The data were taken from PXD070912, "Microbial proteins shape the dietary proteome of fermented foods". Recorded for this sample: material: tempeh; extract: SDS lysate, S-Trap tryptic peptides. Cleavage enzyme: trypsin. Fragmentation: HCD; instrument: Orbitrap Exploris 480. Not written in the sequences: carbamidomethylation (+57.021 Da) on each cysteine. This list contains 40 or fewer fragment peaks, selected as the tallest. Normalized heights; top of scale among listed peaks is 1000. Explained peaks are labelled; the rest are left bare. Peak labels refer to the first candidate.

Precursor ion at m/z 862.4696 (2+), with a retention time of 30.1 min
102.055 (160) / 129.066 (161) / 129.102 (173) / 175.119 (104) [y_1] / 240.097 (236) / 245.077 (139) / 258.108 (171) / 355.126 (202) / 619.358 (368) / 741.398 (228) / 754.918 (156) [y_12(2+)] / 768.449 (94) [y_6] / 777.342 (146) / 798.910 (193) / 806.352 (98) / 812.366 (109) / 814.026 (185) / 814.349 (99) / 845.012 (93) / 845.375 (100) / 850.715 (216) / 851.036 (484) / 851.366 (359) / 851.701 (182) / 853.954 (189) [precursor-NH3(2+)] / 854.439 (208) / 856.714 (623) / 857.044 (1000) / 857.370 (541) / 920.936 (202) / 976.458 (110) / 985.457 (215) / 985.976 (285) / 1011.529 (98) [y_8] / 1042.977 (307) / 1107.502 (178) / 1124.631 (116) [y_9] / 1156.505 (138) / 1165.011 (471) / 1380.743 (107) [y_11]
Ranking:
1. SQKQQLQDSHQKIR, probability 90%
Mods: none; Chemical formula: C71H122N26O24; Mass error: +7.0 ppm; Order not fixed by the main ion series: S1-Q2, Q7-D8, S9-I13